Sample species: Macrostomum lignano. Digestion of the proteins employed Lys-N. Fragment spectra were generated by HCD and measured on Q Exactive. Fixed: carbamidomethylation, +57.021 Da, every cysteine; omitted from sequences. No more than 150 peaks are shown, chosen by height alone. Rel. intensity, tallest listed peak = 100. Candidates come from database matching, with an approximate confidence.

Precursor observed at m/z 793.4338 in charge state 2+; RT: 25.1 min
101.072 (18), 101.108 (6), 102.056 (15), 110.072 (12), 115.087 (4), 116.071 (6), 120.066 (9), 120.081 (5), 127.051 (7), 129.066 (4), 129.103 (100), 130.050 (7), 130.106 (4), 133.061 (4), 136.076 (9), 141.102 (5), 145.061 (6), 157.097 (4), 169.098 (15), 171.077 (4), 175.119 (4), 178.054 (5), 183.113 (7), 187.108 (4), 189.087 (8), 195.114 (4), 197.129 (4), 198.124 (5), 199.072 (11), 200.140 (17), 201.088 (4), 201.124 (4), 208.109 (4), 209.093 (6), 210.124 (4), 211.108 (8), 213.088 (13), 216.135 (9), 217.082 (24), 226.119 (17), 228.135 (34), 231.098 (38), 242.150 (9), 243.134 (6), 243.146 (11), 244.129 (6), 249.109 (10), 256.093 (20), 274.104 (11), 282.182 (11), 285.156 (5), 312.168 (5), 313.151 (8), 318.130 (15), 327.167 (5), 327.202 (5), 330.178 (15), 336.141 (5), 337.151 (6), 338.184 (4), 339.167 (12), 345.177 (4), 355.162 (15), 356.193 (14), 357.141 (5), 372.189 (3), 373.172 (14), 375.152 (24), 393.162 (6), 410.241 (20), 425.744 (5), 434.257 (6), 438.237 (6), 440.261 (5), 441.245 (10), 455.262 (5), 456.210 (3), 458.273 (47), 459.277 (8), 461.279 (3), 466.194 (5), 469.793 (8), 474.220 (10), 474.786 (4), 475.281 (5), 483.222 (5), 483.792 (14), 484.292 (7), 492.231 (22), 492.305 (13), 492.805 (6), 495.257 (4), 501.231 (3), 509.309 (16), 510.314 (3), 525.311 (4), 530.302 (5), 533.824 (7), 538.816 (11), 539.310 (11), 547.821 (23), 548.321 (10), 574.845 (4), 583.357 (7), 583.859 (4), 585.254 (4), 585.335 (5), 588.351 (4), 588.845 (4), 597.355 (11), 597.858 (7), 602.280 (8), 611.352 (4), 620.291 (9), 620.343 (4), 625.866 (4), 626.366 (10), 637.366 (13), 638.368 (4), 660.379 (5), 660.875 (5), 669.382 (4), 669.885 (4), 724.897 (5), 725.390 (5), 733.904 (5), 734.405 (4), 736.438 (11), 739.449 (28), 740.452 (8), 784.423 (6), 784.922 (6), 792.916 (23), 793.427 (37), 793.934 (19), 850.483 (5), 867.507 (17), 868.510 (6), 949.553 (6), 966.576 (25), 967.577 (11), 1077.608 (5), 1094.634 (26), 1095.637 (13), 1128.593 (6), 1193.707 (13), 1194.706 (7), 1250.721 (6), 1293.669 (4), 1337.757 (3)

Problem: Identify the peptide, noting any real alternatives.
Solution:
1) KNSKPAIQVQVGSET (0.99)

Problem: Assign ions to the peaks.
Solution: 101.072 imm. Q, 101.108 a1, 102.056 y1-H2O, 120.066 y1, 127.051 internal GS-H2O, 129.103 internal VG-CO, 130.106 internal VG-CO M+1, 141.102 internal PA-CO, 145.061 internal GS, 157.097 internal VG, 169.098 internal PA, 189.087 internal SE-CO, 198.124 internal SK-H2O, 199.072 internal SE-H2O, 200.140 internal QV-CO, 216.135 internal SK, 217.082 internal SE, 226.119 b2-NH3, 228.135 internal QV, 231.098 y2-H2O, 242.150 internal IQ, 243.146 b2, 244.129 internal VGS, 249.109 y2, 256.093 internal GSE-H2O, 274.104 internal GSE, 282.182 internal PAI, 285.156 internal QVG, 312.168 b3-H2O, 313.151 b3-NH3, 318.130 y3-H2O, 327.202 internal VQV, 330.178 b3, 336.141 y3, 356.193 internal QVQ, 372.189 internal QVGS, 373.172 internal VGSE, 375.152 y4-H2O, 393.162 y4, 410.241 internal PAIQ, 425.744 b8-NH3(2+), 434.257 b8(2+), 440.261 b4-H2O, 441.245 b4-NH3, 455.262 internal QVQV, 458.273 b4, 459.277 b4 M+1, 474.220 y5-H2O, 474.786 b9-H2O(2+), 475.281 b9-NH3(2+), 483.792 b9(2+), 484.292 b9(2+) M+1, 492.231 y5, 509.309 internal PAIQV, 510.314 internal PAIQV M+1, 538.816 b10-H2O(2+), 539.310 b10-NH3(2+), 547.821 b10(2+), 548.321 b10(2+) M+1, 588.351 b11-H2O(2+), 588.845 b11-NH3(2+), 597.355 b11(2+), 597.858 b11(2+) M+1, 602.280 y6-H2O, 620.291 y6, 625.866 b12(2+), 626.366 b6, 637.366 internal PAIQVQ, 638.368 internal PAIQVQ M+1, 660.379 b13-H2O(2+), 660.875 b13-H2O(2+) M+1, 669.382 b13(2+), 669.885 b13(2+) M+1, 724.897 b14-H2O(2+), 733.904 b14(2+), 734.405 b14(2+) M+1, 739.449 b7, 740.452 b7 M+1, 784.423 parent-H2O(2+), 784.922 parent-NH3(2+), 850.483 b8-NH3, 867.507 b8, 868.510 b8 M+1, 949.553 b9-NH3, 966.576 b9, 967.577 b9 M+1, 1077.608 b10-NH3, 1094.634 b10, 1095.637 b10 M+1, 1128.593 y11, 1193.707 b11, 1194.706 b11 M+1, 1250.721 b12, 1337.757 b13